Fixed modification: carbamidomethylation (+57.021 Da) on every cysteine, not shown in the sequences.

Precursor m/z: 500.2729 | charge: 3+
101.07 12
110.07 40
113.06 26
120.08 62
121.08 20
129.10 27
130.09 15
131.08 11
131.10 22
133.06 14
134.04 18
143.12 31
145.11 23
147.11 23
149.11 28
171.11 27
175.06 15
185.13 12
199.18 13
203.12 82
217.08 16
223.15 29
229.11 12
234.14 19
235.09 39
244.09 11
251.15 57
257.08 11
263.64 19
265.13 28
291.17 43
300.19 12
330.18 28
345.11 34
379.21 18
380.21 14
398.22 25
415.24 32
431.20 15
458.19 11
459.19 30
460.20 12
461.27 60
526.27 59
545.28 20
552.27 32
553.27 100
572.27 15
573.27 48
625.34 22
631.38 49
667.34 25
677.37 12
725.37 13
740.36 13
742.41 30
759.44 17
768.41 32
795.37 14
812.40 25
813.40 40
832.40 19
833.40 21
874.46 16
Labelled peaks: 101.07: imm. Q, 110.07: imm. H, 120.08: imm. F, 129.10: y1-H2O, 130.09: y1-NH3, 147.11: y1, 223.15: a2, 234.14: y2, 251.15: b2, 263.64: b4²⁺, 291.17: y3, 380.21: b3-H2O, 398.22: b3, 461.27: y5, 526.27: b4, 625.34: b5, 631.38: y7, 740.36: b6, 742.41: y8-NH3, 759.44: y8, 874.46: y9
Best candidate: HIFQVDQGLGIGSK, very strong, 99%
Modified residues: none
Elemental formula: C67H107N19O20
Calculated mass: 1497.7940 Da
Error: +1.9 ppm
Explained intensity: 38%
Cleavages seen: 10 of 13
Neutral mass: 1497.797 Da

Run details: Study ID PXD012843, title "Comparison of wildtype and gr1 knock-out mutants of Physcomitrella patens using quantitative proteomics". The material is from Physcomitrium patens. Experimental condition: material: protonema; treatment: high light; time: 1 h; mixed genotypes: wild type background (plastid roGFP2 sensor line) and gr1 knockout. The protease here was trypsin. Recorded with HCD fragmentation (instrument: Q Exactive).